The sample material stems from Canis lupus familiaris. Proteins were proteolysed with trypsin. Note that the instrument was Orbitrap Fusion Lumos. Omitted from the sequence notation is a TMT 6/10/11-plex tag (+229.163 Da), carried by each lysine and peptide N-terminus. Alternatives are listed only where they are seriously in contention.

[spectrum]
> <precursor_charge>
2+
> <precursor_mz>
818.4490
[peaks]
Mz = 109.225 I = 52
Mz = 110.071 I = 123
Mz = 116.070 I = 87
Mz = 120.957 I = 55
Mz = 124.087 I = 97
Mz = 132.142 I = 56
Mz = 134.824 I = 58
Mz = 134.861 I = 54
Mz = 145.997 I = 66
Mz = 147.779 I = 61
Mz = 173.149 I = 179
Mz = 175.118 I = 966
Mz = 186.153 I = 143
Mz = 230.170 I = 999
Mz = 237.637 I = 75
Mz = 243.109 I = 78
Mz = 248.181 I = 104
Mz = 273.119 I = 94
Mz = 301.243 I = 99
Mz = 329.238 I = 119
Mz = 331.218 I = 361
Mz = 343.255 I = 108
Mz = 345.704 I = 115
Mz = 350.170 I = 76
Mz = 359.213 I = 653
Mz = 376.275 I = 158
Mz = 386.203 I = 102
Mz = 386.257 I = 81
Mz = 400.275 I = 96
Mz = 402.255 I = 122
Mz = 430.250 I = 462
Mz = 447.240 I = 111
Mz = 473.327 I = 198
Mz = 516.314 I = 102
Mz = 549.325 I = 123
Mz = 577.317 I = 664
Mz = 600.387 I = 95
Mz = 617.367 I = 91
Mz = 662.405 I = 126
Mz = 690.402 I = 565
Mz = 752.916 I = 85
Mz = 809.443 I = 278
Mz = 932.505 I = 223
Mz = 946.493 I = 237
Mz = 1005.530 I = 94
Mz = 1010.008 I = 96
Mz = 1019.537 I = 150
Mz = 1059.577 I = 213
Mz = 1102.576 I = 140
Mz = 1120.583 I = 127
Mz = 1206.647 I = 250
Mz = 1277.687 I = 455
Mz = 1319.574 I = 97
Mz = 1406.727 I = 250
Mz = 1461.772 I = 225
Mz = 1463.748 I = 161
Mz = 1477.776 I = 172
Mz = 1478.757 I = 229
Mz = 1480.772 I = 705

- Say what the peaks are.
  m/z 175.118: y1
m/z 230.170: cleaved tag
m/z 243.109: int. QN
m/z 273.119: y2-NH3
m/z 331.218: a1
m/z 359.213: b1
m/z 386.203: y3-NH3
m/z 402.255: a2
m/z 430.250: b2
m/z 516.314: y4
m/z 549.325: a3
m/z 577.317: b3
m/z 617.367: y5
m/z 662.405: a4
m/z 690.402: b4
m/z 809.443: p-H2O(2+)
m/z 932.505: b6
m/z 946.493: y8
m/z 1019.537: b7
m/z 1059.577: y9
m/z 1102.576: b8-H2O
m/z 1120.583: b8
m/z 1206.647: y10
m/z 1277.687: y11
m/z 1461.772: b11

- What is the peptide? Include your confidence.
  EAFLQNSTLLDR
Chance of being right: 0.99

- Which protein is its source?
  Nesprin-2 (SYNE2, A0A8C0PFU1), residues 5431 to 5442.

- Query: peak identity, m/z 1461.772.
  m/z 1461.772 represents b11, namely the first 11 residues (EAFLQNSTLLD), charge 1+.